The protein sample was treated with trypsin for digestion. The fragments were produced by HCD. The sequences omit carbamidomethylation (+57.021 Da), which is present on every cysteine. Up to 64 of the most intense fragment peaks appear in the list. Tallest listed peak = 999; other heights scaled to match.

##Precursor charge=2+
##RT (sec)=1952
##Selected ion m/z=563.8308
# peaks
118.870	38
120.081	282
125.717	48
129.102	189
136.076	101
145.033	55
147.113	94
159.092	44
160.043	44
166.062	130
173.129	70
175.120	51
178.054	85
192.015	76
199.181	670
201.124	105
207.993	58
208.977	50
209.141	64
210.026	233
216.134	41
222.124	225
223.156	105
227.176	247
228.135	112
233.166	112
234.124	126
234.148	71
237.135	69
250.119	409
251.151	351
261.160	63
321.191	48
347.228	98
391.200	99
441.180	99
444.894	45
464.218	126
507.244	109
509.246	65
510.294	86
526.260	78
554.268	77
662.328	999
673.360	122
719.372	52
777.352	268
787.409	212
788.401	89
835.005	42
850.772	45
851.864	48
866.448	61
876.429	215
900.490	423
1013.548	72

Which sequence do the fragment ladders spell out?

Charge 2+ and m/z 563.8308 put the neutral mass of the precursor at 1125.647 Da.

Starting from water plus a proton (19.018), the y series reads from the C-terminus:
y1 147.113: +128.095 = K
y2 234.148: +87.035 = S
y3 347.228: +113.080 = L/I
y4 510.294: +163.066 = Y
y5 673.360: +163.066 = Y
y6 787.409: +114.049 = N
y7 900.490: +113.081 = L/I
Subtracting the last y ion from MH+: 226.16 = tentatively L/I + L/I

Reading, N- to C-terminus: {226.16}LNYYLSK (unresolved stretches are given as masses). L stands for leucine or isoleucine, which have the same mass.

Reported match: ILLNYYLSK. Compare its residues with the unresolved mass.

- IL: calculated 226.168, observed 226.16
The whole peptide comes to 1125.643 Da, against 1125.647 measured.

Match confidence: 99%
Annotated peaks: 129.102: y1-18, 136.076: imm Y, 147.113: y1, 199.181: a2, 216.134: y2-18, 227.176: b2, 234.148: y2, 347.228: y3, 391.200: internal LNY, 441.180: internal NYY, 510.294: y4, 673.360: y5, 787.409: y6, 900.490: y7, 1013.548: y8